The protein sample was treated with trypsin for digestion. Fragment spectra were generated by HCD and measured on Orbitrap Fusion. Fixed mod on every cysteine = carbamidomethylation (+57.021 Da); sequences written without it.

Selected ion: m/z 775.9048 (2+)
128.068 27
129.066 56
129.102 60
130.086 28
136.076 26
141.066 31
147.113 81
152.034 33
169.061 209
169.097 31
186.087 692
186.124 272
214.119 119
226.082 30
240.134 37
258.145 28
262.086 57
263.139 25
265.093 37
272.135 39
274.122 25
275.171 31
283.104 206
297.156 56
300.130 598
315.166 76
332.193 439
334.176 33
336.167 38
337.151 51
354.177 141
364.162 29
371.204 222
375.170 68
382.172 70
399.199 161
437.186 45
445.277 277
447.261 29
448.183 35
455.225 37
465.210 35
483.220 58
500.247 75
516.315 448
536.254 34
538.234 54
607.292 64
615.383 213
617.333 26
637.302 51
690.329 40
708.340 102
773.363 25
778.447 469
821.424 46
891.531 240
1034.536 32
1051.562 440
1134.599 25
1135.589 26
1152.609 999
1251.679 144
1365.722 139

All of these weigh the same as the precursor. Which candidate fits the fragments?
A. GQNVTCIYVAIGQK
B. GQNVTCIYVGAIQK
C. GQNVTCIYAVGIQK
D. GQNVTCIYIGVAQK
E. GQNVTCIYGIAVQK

A

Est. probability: 99%
Labelled peaks: [(129.102, "y1-H2O"), (130.086, "y1-NH3"), (136.076, "imm(Y)"), (147.113, "y1"), (169.061, "b2-NH3"), (186.087, "b2"), (186.124, "int(NV-CO)"), (214.119, "int(NV)"), (258.145, "y2-NH3"), (262.086, "int(TC)"), (263.139, "int(YV)"), (272.135, "a3"), (274.122, "int(CI)"), (275.171, "y2"), (283.104, "b3-NH3"), (300.130, "b3"), (315.166, "y3-NH3"), (332.193, "y3"), (334.176, "int(YVA)"), (371.204, "a4"), (375.170, "int(TCI)"), (382.172, "b4-NH3"), (399.199, "b4"), (437.186, "int(CIY)"), (445.277, "y4"), (447.261, "int(IYVA)"), (483.220, "b5-NH3"), (500.247, "b5"), (516.315, "y5"), (536.254, "int(CIYV)"), (538.234, "int(TCIY)"), (615.383, "y6"), (617.333, "y11-H2O 2+"), (773.363, "b7"), (778.447, "y7"), (891.531, "y8"), (1034.536, "y9-NH3"), (1051.562, "y9"), (1134.599, "y10-H2O"), (1135.589, "y10-NH3"), (1152.609, "y10"), (1251.679, "y11"), (1365.722, "y12")]